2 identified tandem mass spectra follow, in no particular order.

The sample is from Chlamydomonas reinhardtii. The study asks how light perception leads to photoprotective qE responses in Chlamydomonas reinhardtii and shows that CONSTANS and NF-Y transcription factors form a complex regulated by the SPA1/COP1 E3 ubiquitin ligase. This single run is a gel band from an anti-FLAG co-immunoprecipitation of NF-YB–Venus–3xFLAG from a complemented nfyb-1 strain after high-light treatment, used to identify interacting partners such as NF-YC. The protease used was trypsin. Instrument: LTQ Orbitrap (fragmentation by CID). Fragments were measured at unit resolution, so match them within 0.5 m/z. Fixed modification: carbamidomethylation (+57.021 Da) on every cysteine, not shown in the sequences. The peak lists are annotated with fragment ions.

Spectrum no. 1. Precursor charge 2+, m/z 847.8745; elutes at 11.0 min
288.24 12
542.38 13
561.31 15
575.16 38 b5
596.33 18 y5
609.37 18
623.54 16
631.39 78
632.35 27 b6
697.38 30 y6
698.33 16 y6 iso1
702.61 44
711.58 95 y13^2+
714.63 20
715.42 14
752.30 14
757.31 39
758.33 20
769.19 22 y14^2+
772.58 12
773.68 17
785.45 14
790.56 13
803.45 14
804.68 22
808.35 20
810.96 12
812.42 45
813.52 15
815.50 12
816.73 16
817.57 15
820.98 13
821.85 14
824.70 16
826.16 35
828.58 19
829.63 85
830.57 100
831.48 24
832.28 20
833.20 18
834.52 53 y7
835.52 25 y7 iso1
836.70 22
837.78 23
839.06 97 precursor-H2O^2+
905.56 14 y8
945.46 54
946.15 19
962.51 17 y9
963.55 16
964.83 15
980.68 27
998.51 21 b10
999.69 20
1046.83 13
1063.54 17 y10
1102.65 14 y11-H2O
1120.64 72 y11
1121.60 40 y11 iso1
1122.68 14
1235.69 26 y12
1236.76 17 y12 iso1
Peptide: TGDWN[Deamidated]GTGAHTNFSTK, 98%

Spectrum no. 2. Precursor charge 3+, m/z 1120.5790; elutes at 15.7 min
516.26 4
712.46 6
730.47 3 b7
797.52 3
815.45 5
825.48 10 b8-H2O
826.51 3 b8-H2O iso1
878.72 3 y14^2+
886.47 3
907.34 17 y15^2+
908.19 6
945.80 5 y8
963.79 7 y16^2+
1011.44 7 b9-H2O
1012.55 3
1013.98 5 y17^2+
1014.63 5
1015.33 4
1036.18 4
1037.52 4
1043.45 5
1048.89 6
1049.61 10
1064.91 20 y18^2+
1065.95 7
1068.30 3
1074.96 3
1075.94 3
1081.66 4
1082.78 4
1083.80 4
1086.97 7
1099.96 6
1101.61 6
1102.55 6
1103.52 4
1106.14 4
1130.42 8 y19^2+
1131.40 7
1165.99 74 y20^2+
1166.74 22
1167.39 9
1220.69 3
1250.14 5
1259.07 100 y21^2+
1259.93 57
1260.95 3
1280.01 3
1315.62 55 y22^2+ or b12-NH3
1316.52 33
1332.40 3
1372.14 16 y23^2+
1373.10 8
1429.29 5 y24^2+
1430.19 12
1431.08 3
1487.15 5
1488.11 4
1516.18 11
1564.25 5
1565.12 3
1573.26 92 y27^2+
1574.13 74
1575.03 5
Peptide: TIN[Deamidated]GDDLLWAMTTLGFEEYLEPLKLYLAK via the M+1 peak, 90%